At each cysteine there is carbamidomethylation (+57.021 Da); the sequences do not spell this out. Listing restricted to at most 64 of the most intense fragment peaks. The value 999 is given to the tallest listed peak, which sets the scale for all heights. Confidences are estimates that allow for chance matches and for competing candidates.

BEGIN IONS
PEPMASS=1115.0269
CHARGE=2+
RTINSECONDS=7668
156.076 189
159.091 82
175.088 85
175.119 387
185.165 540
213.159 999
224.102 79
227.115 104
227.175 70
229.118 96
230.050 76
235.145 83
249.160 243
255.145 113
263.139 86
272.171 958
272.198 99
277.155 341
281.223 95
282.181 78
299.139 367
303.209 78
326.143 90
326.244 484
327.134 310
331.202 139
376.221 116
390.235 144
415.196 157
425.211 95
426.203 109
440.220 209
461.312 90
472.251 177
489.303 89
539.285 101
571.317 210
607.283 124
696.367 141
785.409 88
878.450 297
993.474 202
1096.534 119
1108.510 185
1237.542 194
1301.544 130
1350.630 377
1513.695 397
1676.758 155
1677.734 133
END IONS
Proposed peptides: {"VILYYYLEDDSM[Oxidation]HVAEPR": 0.90}
Modifications: oxidation on M12 | Monoisotopic mass: 2228.0460 Da | Precursor error: -3.0 ppm | Share of listed intensity explained: 58% | Protein match: RIB72 protein (CHLRE_02g091700v5, Q8LKK4) | Protein positions: 119-136 | Organism: Chlamydomonas reinhardtii | Neutral mass: 2228.039 Da | Order not fixed by the main ion series: V1-I2, Y5-L7, E8-H13, A15-E16
Fragment annotation:
| m/z | ion |
|---|---|
| 175.119 | y1 |
| 185.165 | a2 |
| 213.159 | b2 |
| 255.145 | y2-NH3 |
| 272.171 | y2 |
| 326.244 | b3 |
| 440.220 | internal-LYY |
| 461.312 | a4 |
| 472.251 | y4 |
| 489.303 | b4 |
| 571.317 | y5 |
| 878.450 | y8-CH4SO |
| 993.474 | y9-CH4SO |
| 1237.542 | y11-CH4SO |
| 1301.544 | y11 |
| 1350.630 | y12-CH4SO |
| 1513.695 | y13-CH4SO |
| 1676.758 | y14-CH4SO |

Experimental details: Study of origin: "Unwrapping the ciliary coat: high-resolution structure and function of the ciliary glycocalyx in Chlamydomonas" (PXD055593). The sample comes from Chlamydomonas reinhardtii. Sample conditions: strain: M32; genotype: wild type; material: isolated cilia. Proteins were subjected to digestion with trypsin. Peptides were fragmented with HCD and the spectra were recorded on Q Exactive HF.